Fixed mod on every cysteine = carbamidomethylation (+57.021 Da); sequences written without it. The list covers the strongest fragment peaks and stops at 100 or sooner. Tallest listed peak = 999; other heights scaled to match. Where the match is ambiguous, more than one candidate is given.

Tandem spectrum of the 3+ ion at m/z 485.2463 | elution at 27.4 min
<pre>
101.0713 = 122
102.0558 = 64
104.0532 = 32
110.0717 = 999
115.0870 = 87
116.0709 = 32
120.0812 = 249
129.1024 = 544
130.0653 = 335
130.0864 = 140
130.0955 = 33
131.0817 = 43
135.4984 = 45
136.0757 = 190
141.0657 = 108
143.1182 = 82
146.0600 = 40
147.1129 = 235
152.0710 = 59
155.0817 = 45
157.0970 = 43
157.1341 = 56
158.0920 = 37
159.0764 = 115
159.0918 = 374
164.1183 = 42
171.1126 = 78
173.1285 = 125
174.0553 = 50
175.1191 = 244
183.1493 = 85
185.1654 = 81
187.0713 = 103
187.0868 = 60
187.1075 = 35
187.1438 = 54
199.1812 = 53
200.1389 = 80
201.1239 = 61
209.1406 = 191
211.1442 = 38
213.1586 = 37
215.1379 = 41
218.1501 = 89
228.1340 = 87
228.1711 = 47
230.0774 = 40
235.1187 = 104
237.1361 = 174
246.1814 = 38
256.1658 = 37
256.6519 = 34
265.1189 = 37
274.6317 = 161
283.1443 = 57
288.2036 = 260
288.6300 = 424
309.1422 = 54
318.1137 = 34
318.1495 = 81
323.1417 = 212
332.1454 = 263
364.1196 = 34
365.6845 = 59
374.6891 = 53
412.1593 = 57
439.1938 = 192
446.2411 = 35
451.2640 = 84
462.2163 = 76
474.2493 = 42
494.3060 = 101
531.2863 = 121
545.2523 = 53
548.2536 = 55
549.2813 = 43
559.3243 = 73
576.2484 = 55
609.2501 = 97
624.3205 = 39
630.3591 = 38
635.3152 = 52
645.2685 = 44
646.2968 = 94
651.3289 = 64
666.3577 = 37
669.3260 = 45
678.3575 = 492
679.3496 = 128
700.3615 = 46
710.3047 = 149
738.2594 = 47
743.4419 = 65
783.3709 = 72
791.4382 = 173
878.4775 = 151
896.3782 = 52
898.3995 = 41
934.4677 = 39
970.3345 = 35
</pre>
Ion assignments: y1 175.1191, y2 288.2036, y4 531.2863, y5 678.3575, y6 791.4382, y7 878.4775, b2 237.1361, b4 439.1938, b5 576.2484, b5++ 288.6300, b6++ 332.1454, b8++ 462.2163, y1-NH3 158.0920, b6-H2O 645.2685, b6-H2O++ 323.1417, a2 209.1406, a5 548.2536, imm. E 102.0558, imm. H 110.0717, imm. F 120.0812
Match: HVSDHSIFNELR
Conf.: secure, 99%
Modifications: none
Calculated mass: 1452.7110 Da
Intensity explained: 41%
Bonds covered: 8 of 11
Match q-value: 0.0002
Species: Anaerostipes caccae

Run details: The study covers Anaerostipes caccae and Pseudoramibacter alactolyticus. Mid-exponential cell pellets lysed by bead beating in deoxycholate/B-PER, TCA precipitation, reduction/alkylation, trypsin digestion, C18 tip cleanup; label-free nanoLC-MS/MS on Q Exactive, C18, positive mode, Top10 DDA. Conditions of this sample: material: cells; time: mid-exponential phase. Peptides were produced with trypsin as the protease. Spectra from Q Exactive, fragmentation method HCD.